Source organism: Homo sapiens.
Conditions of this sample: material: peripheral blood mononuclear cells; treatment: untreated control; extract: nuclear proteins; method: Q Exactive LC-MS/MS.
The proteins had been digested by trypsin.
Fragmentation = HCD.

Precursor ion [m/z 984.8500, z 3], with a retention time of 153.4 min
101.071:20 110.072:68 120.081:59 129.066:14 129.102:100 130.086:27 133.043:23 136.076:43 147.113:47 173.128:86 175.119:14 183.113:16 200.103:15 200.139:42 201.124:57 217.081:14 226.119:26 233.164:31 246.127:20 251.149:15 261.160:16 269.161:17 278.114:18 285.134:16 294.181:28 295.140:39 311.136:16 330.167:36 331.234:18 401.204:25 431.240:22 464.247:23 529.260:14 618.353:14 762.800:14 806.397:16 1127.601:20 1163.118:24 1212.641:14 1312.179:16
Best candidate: SLEAQVAHADQQLRDLGKFQVATDALK
Certainty: strong, 90%
Alternatives: -
Mods: none
Backbone bonds with an ion: 8 of 26
Source protein: Nuclear mitotic apparatus protein 1 (NUMA1, Q14980)
Residues: 1682-1708
Species: Homo sapiens
Observed mass: 2951.528 Da
Order taken from the database: S1-L2, H8-D24, A25-L26
Marked peaks: 101.071: immonium Q, 110.072: immonium H, 120.081: immonium F, 129.102: y1-H2O, 130.086: y1-NH3, 147.113: y1, 173.128: a2, 183.113: b2-H2O, 200.103: int. AQ, 201.124: b2, 217.081: int. TD, 330.167: b3, 331.234: y3, 401.204: b4, 529.260: b5, 1127.601: y20 2+, 1163.118: y21 2+